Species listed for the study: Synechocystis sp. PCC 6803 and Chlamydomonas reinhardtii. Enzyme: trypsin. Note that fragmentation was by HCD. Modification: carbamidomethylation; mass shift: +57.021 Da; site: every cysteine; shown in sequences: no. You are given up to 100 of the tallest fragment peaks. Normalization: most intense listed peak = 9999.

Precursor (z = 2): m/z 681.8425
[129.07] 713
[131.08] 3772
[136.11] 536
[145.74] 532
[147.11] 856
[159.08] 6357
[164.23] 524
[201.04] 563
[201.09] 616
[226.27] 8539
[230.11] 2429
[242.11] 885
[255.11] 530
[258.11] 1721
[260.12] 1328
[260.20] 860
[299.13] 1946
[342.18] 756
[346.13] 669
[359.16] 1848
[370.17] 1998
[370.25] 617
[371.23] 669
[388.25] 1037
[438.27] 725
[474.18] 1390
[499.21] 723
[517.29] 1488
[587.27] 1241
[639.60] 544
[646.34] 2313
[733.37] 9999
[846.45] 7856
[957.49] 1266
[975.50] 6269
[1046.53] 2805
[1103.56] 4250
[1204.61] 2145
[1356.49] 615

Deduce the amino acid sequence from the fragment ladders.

Since the precursor at m/z 681.8425 has charge 2+, its neutral mass is 1361.670 Da.

y fragments, read from the C-terminus, starting with one water and one proton (19.018):
y1 147.11: +128.09 = K
y2 260.20: +113.09 = L/I
y3 388.25: +128.05 = Q
y4 517.29: +129.04 = E
y5 646.34: +129.05 = E
y6 733.37: +87.03 = S
y7 846.45: +113.08 = L/I
y8 975.50: +129.05 = E
y9 1046.53: +71.03 = A
y10 1103.56: +57.03 = G
y11 1204.61: +101.05 = T
Beyond the last y ion, up to the whole peptide (MH+): 158.07 = a gap consistent with A + S, or G + T

b series, read from the N-terminus, beginning at a proton (1.007):
b2 159.08: +158.07 = a gap consistent with A + S, or G + T
b3 260.12: +101.04 = T

Partial sequence: [158.07 Da]TGAELSEEQLK. Each L may be isoleucine.

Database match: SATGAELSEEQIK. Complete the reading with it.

158.07 = SA (calculated 158.069)
Peptide mass: 1361.667 Da (calculated).

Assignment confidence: near certain, 99%
Ion assignments:
129.07,int. GA
131.08,a2
147.11,y1
159.08,b2
201.09,int. AE
230.11,int. ATG
242.11,b3-H2O
258.11,int. EQ
260.12,b3
260.20,y2
299.13,b4-H2O
346.13,int. SEE
359.16,int. TGAE
370.17,b5-H2O
370.25,y3-H2O
371.23,y3-NH3
388.25,y3
474.18,int. SEEQ
499.21,b6-H2O
517.29,y4
646.34,y5
733.37,y6
846.45,y7
957.49,y8-H2O
975.50,y8
1046.53,y9
1103.56,y10
1204.61,y11